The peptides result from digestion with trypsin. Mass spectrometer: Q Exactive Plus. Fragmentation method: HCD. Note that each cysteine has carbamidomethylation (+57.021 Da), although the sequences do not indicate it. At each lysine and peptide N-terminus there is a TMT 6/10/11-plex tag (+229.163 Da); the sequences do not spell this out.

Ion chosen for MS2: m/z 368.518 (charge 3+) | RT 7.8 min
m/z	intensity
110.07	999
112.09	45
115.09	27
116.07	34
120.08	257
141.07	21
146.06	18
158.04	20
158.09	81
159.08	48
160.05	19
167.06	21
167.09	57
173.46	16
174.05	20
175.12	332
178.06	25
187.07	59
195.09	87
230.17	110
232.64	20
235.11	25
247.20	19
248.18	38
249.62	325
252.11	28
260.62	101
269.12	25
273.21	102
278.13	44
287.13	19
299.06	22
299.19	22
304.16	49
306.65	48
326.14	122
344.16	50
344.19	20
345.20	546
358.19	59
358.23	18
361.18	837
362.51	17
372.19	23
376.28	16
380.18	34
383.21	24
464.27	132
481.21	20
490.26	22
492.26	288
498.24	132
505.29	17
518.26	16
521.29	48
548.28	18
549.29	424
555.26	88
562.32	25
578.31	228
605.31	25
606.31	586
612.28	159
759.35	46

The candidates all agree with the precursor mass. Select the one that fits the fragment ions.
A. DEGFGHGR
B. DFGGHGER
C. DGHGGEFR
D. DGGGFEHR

Answer: B (DFGGHGER). b and y ions that find a matching peak: 4 for A, 16 for B, 4 for C and 4 for D.

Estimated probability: 99%
Fragment ions: 110.07 [imm. H] | 112.09 [imm. R-NH3] | 120.08 [imm. F] | 158.09 [y1-NH3+] | 159.08 [internal-GE-CO] | 167.09 [internal-GH-CO] | 175.12 [y1+] | 187.07 [internal-GE] | 195.09 [internal-GH] | 230.17 [cleaved tag] | 249.62 [y4++] | 252.11 [internal-GGH] | 278.13 [y5++] | 287.13 [y2-NH3+] | 304.16 [y2+] | 306.65 [y6++] | 344.16 [y3-NH3+] | 345.20 [b1+] | 361.18 [y3+] | 362.51 [prec-H2O+++] | 372.19 [b5++] | 380.18 [y7++] | 464.27 [a2+] | 481.21 [y4-NH3+] | 492.26 [b2+] | 498.24 [y4+] | 521.29 [a3+] | 549.29 [b3+] | 555.26 [y5+] | 578.31 [a4+] | 606.31 [b4+] | 612.28 [y6+] | 759.35 [y7+]